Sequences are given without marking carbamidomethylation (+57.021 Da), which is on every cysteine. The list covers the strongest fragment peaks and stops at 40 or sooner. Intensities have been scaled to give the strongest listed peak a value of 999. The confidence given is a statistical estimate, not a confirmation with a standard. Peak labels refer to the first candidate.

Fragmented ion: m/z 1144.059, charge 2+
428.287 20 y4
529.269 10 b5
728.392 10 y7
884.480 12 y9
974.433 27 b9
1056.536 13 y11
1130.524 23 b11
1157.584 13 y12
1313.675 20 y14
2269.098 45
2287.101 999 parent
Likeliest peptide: ASQEIGECVGVTGDGVNDAPALK (confidence 90%)
Mods: only the fixed ones; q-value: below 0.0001; Residues whose order the peaks leave open: A1-I5, G6-V9, G10-V11, G13-D14, G15-V16, N17-A19, P20-K23

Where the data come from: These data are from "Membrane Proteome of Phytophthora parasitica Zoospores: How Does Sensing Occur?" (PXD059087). The sample derives from Phytophthora nicotianae. Sample details: material: zoospore flagella membrane fraction; time: zoospore stage; medium: V8 liquid medium, then 2% water agar for 7 days, zoospores released in water; extract: membrane-enriched (Mem-PER), SDS-PAGE gel band in-gel tryptic digest. The digestion used trypsin. Run on timsTOF Pro.